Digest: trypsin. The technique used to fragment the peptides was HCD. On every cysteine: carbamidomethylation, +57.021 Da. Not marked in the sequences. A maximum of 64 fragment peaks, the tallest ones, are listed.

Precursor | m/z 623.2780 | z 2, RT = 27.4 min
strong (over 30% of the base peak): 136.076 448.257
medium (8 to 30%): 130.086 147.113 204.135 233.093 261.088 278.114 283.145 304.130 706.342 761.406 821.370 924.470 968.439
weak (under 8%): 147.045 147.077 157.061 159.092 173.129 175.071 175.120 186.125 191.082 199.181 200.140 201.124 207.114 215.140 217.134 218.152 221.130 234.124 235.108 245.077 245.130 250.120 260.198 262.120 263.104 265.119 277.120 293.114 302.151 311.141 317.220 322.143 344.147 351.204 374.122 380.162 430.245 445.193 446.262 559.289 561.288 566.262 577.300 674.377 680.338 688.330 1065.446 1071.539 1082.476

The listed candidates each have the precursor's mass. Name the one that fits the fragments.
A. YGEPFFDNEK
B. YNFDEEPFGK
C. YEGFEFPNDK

B, peptide YNFDEEPFGK. Matching b and y ions: 2 for A, 10 for B and 3 for C.

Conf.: 99%
Peak annotations:
147.113: y1 +K
204.135: y2 +G
351.204: y3 +F
448.257: y4 +P
577.300: y5 +E
706.342: y6 +E
821.370: y7 +D
968.439: y8 +F
1082.476: y9 +N
278.114: b2 +YN
130.086: y1-NH3
186.125: y2-H2O
430.245: y4-H2O
559.289: y5-H2O
688.330: y6-H2O
1065.446: y9-NH3
261.088: b2-NH3
250.120: a2
217.134: internal-PF-CO
234.124: internal-NF-CO
235.108: internal-FD-CO
245.077: internal-DE
245.130: internal-PF
262.120: internal-NF
263.104: internal-FD
302.151: internal-PFG
374.122: internal-DEE
136.076: immonium Y
Probable co-eluting peptide: SSFYSIDEVAK [z=2] - b2 175.071, y2 218.152, y3 317.220, b3 322.143, y4 446.262, y5 561.288, y6 674.377, y7 761.406, y8 924.470, y9 1071.539